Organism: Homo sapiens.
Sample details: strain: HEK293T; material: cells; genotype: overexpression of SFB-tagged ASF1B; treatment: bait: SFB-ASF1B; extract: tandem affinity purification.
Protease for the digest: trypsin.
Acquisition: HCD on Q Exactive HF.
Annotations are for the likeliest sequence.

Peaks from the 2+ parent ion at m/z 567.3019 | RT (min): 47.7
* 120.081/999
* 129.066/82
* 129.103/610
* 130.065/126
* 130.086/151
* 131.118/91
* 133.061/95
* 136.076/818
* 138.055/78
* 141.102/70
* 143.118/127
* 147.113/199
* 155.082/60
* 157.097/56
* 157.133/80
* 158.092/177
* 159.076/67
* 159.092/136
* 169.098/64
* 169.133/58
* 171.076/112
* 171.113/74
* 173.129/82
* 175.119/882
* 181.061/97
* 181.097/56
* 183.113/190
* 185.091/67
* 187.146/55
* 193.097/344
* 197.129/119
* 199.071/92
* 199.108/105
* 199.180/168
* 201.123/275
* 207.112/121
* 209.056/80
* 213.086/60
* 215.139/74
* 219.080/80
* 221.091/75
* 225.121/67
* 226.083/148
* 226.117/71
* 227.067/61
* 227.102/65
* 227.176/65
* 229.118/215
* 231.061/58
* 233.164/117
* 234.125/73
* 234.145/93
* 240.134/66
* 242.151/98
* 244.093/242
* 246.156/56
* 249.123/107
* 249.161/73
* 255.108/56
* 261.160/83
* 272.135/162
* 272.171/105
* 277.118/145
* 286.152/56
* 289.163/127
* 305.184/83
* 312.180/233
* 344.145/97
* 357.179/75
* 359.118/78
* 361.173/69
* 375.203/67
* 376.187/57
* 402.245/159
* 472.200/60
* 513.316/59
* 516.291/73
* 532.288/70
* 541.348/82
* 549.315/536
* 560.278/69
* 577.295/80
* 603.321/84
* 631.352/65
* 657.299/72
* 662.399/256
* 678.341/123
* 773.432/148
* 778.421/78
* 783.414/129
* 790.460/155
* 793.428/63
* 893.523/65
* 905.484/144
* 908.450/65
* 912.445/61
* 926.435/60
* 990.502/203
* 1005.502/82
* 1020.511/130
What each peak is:
y1 +R: 175.119
y2 +N: 289.163
y3 +L: 402.245
y4 +F: 549.315
y5 +I: 662.399
y6 +Q: 790.460
y7 +D: 905.484
y8 +D: 1020.511
b2 +LD: 229.118
b3 +D: 344.145
b4 +Q: 472.200
y1-NH3: 158.092
y2-NH3: 272.135
y4-NH3: 532.288
y6-NH3: 773.432
a2: 201.123
internal DQI: 357.179
internal DDQ: 359.118
internal FLN: 375.203
Imm-F: 120.081
What it could be:
1. LDDQIFLNR	99%
Elemental formula: C50H80N14O16
Precursor mass error: +1.4 ppm
Protein match: Regulatory-associated protein of mTOR (RPTOR, Q8N122)
Residues: 1013-1021
Taxon: Homo sapiens
Observed mass: 1132.589 Da
Order not fixed by the main ion series: none